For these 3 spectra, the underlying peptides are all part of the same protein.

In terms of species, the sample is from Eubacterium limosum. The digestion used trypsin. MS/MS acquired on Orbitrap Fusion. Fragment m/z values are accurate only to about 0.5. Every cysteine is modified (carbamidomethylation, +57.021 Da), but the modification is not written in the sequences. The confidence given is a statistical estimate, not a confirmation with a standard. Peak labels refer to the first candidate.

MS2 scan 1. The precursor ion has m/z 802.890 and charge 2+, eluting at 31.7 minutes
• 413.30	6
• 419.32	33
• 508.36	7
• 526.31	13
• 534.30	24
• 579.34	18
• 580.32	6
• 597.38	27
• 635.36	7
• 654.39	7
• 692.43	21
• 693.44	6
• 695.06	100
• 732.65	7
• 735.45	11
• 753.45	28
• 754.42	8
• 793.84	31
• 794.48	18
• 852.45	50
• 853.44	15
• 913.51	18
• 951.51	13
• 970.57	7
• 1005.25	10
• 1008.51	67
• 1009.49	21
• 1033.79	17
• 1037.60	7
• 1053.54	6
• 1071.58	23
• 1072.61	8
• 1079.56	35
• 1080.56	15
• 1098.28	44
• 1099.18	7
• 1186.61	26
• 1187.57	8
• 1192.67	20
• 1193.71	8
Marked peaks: [(695.06, "y13^2"), (1008.51, "y9"), (852.45, "y7"), (1079.56, "y10"), (419.32, "y3"), (793.84, "precursor-H2O^2"), (753.45, "b8"), (597.38, "b6"), (1186.61, "b12"), (534.30, "y4"), (1071.58, "b11"), (692.43, "y6"), (1009.49, "y9 13C"), (1192.67, "y11"), (579.34, "b6-H2O"), (913.51, "b9"), (1080.56, "y10 13C"), (853.44, "y7 13C"), (951.51, "y8"), (526.31, "b5"), (735.45, "b8-H2O"), (1187.57, "b12 13C"), (1072.61, "b11 13C"), (1193.71, "y11 13C"), (754.42, "b8 13C"), (508.36, "b5-H2O"), (654.39, "b7"), (970.57, "b10"), (635.36, "y5"), (1053.54, "b11-H2O"), (693.44, "y6 13C"), (413.30, "b4")]
Peptide: DTPVLAGVCGTDPFR
Estimated probability: 0.99
Could also be: none

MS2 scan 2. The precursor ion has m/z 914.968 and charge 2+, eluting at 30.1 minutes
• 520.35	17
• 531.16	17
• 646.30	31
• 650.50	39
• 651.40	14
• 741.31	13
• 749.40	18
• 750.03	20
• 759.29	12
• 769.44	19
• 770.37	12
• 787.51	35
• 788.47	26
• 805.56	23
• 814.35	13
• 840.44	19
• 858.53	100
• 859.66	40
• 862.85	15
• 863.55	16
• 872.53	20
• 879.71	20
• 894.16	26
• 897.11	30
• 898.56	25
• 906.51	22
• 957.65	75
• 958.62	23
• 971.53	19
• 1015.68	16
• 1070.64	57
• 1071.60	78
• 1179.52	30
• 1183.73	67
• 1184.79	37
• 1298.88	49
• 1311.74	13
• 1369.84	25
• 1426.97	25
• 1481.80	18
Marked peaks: [(858.53, "y8"), (957.65, "y9"), (1183.73, "y11"), (1070.64, "y10"), (1298.88, "y12"), (859.66, "y8 13C"), (650.50, "y6"), (1184.79, "y11 13C"), (787.51, "y7"), (646.30, "b7"), (1179.52, "b12"), (1426.97, "y14"), (1369.84, "y13"), (958.62, "y9 13C"), (872.53, "b9"), (769.44, "y7-H2O"), (840.44, "y8-H2O or y17-H2O^2"), (971.53, "b10"), (749.40, "y15^2"), (651.40, "y6 13C"), (814.35, "y16^2"), (741.31, "b8-H2O"), (770.37, "y7-H2O 13C"), (759.29, "b8")]
Peptide: MAEAGADILVAHMGLTTK
Estimated probability: 0.99
Could also be: none

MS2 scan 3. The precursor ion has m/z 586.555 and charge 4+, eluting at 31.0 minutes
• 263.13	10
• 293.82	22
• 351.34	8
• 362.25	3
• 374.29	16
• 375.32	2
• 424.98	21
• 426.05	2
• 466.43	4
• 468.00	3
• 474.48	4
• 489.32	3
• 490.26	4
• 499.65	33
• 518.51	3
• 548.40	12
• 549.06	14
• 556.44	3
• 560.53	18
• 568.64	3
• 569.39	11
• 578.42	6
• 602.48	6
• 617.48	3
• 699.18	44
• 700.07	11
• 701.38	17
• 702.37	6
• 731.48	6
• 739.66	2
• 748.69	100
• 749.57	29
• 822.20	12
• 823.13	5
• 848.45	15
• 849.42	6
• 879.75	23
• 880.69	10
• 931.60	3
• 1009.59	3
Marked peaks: [(748.69, "b13^2"), (699.18, "b12^2"), (499.65, "b13^3"), (879.75, "b15^2"), (293.82, "y5^2"), (424.98, "y7^2"), (701.38, "y6"), (374.29, "y3"), (848.45, "y7"), (548.40, "b14^3"), (822.20, "b14^2"), (351.34, "y6^2"), (849.42, "y7 13C"), (702.37, "y6 13C"), (474.48, "y8^2"), (489.32, "y4"), (617.48, "b11^2"), (468.00, "b8^2"), (518.51, "b9^2"), (375.32, "y3 13C")]
Peptide: KAHELELLTTPYVFDPDQAR
Estimated probability: 0.99
Could also be: none

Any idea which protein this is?
Phosphoenolpyruvate hydrolase family protein (B2M23_05605, A0AAC9QSX3).

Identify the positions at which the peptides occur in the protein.
DTPVLAGVCGTDPFR (87-101), KAHELELLTTPYVFDPDQAR (151-170), MAEAGADILVAHMGLTTK (172-189).

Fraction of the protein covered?
They account for 53 of the protein's 276 residues (19%).